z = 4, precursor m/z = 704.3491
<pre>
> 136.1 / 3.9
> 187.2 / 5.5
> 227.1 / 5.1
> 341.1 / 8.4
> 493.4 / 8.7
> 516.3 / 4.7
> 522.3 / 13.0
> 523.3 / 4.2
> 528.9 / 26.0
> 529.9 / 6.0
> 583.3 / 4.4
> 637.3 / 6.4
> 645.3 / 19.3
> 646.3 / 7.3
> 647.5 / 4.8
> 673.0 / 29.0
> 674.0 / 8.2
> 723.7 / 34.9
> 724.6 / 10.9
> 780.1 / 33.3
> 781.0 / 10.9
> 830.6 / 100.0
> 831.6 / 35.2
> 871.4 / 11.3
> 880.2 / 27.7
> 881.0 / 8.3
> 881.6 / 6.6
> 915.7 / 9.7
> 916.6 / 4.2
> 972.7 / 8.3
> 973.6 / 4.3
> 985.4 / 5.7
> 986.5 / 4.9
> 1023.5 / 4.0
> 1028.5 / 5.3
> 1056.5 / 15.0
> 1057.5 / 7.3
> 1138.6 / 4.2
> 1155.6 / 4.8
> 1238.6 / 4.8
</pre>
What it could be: {"ERMVEPENAVTITPLRPEDDYSPR": "99%"}
Molecular formula: C120H192N34O42S | Calculated monoisotopic mass: 2813.3654 Da | Cleavages seen: 11 of 23 | Protein match: Protein scribble homolog (Scrib, Q80U72) | Position in protein: 800-823 | Protein's organism: Mus musculus | Measured neutral mass: 2813.367 Da | Order not fixed by the main ion series: E1-V4, P6-E7, P14-D19, Y21-R24
Labelled peaks:
136.1 imm(Y)
341.1 y(3)-H2O
493.4 b(8)²⁺
516.3 b(4)
522.3 y(4)
523.3 y(4)+i
528.9 b(9)²⁺
637.3 y(5)
645.3 b(5)
646.3 b(5)+i
673.0 y(11)²⁺
723.7 y(12)²⁺
780.1 y(13)²⁺
830.6 y(14)²⁺
871.4 b(7)
880.2 y(15)²⁺
915.7 y(16)²⁺
972.7 y(17)²⁺
985.4 b(8)
1056.5 b(9)
1057.5 b(9)+i
1155.6 b(10)
1238.6 b(11)-H2O

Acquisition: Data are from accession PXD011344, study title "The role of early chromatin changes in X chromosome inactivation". The sample is from Mus musculus. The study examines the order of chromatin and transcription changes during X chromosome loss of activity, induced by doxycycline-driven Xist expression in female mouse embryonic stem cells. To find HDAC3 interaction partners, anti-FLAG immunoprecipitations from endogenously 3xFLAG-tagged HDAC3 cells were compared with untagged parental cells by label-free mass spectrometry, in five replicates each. Experimental condition: strain: TX1072 female embryonic stem cell line or derived clone; material: embryonic stem cell nuclear extract; extract: anti-FLAG immunoprecipitation, on-bead digest. The digesting enzyme was trypsin. Spectra were recorded on Orbitrap Fusion using HCD fragmentation. The fragment scans are low resolution (about ±0.5 m/z).